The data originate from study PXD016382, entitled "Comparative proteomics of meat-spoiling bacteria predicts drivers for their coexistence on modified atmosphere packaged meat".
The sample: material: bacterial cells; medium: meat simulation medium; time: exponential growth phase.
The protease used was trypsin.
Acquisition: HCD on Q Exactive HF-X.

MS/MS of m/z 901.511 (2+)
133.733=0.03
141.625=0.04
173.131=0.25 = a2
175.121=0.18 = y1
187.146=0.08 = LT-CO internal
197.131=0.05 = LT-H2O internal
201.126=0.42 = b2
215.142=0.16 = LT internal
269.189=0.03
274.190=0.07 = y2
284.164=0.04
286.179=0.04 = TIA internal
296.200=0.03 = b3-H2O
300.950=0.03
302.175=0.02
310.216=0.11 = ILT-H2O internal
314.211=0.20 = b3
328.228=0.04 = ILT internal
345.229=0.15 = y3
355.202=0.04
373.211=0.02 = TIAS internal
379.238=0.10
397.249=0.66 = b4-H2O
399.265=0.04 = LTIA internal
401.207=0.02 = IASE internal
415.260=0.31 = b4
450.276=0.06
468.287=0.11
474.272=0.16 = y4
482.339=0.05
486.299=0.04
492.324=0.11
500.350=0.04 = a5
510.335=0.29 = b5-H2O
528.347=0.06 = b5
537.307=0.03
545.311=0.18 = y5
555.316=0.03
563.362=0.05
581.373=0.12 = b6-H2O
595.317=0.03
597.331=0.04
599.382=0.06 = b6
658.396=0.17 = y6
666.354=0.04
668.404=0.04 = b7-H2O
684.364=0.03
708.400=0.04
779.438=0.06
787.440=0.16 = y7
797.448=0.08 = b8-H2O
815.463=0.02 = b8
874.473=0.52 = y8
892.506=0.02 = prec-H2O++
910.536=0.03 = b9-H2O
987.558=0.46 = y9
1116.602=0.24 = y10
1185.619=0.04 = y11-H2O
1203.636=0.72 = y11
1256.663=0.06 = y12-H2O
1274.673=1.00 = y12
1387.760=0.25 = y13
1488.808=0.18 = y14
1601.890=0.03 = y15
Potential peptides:
- SILTIASEISELAEAVR (almost certain)
PTMs: none; Molecular formula: C78H136N20O28; Calculated monoisotopic mass: 1800.9833 Da; Explained intensity: 88%; Backbone bonds with an ion: 15 of 16; Precursor neutral mass: 1801.007 Da